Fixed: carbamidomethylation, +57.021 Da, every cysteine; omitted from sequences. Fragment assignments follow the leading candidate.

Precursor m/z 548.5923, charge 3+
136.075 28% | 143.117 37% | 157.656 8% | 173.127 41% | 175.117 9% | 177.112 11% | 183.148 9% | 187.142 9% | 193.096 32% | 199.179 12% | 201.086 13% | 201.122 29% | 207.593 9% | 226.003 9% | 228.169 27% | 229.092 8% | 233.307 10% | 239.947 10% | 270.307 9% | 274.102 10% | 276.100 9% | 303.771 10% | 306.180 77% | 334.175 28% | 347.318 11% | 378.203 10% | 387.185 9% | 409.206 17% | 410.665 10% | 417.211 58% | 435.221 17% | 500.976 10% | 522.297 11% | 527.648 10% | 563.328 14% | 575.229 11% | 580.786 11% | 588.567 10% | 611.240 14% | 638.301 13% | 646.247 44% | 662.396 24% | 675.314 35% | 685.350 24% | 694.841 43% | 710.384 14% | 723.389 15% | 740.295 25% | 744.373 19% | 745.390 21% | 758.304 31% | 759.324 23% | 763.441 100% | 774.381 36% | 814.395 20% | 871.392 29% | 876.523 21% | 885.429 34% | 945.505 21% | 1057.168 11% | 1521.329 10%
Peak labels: y3+ at 409.21, y5+ at 685.35, y6+ at 814.40, y7+ at 885.43, b3+ at 276.10, b7+ at 646.25, b8+ at 759.32, y5-H2O++ at 334.18, immonium Y at 136.08
Likeliest peptide: M(ox)GAPESGLAEYLFDK
Posterior probability: 99%
Mods: oxidation on M1; Mass error: +0.1 ppm; Explained intensity: 18%; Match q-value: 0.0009; From protein: Ferritin heavy chain (FTH1, P02794); Taxon: Homo sapiens

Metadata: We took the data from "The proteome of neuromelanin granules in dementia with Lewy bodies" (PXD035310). The analysed material came from Homo sapiens. The protease here was trypsin. Mass spectrometer: Orbitrap Fusion Lumos. Fragmentation method: HCD.